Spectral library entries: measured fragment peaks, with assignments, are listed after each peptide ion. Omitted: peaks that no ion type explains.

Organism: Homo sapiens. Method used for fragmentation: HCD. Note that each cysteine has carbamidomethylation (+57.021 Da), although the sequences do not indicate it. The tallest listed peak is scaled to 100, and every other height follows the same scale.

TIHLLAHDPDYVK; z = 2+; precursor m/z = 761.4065
110.071	68	imm. H
129.102	21	y1-H2O
130.086	18	y1-NH3
136.075	26	imm. Y
147.112	38	y1
187.143	19	a2
213.087	12	internal-DP
223.155	16	internal-IH-CO
246.180	20	y2
251.149	34	internal-IH
253.093	7	internal-HD
334.186	14	b3-H2O
352.197	97	b3
364.232	7	internal-IHL
376.149	21	internal-PDY
409.243	21	y3
435.270	6	internal-HLLA
437.213	9	internal-LAHD
437.285	10	a4
465.280	46	b4
475.217	11	internal-PDYV
557.286	18	b10²⁺
560.351	6	b5-H2O
578.365	19	b5
621.322	100	y5
638.823	13	b11²⁺
649.399	18	b6
654.339	50	y11²⁺
736.346	16	y6
786.460	7	b7
873.408	26	y7
901.485	43	b8
944.443	36	y8
1057.527	44	y9
1113.566	12	b10
1170.618	24	y10
1276.620	7	b11
Confidence in the match: 0.99

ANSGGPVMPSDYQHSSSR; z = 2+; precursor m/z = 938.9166
169.134	2	internal-PV-CO
197.130	4	internal-PV
328.170	3	internal-PVM
349.184	4	y3
387.162	2	b5
436.216	9	y4
467.190	2	b6-NH3
565.270	3	b7-H2O
566.259	16	b7-NH3
573.275	11	y5
582.260	4	y10²⁺
583.282	4	b7
647.775	3	y11²⁺
696.316	4	b8-H2O
697.298	14	y12²⁺
701.328	3	y6
714.317	4	b8
745.842	8	y13²⁺
774.353	2	y14²⁺
846.399	3	y7-H2O
864.394	11	y7
1145.493	3	y10-H2O
1163.506	100	y10
1294.548	26	y11
Confidence in the match: 0.99